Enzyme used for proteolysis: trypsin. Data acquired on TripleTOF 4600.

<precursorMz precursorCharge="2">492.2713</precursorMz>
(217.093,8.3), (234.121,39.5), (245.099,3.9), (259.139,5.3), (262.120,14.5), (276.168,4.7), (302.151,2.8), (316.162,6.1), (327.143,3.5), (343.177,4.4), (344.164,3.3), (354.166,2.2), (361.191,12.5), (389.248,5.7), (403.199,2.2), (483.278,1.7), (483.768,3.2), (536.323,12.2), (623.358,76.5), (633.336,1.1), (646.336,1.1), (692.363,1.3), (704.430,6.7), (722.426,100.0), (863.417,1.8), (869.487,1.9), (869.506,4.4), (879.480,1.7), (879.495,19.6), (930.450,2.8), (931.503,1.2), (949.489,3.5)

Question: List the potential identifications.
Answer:
#1 NFVSFITR (prob. 0.99)

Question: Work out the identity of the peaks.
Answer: 722.426: y6 | 623.358: y5 | 234.121: a2 | 262.120: b2 | 361.191: b3 | 536.323: y4 | 389.248: y3 | 259.139: y2-NH3 | 276.168: y2 | 343.177: b3-H2O | 344.164: b3-NH3 | 483.768: precursor-NH3++ | 869.487: y7

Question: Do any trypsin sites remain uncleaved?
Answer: No missed cleavages.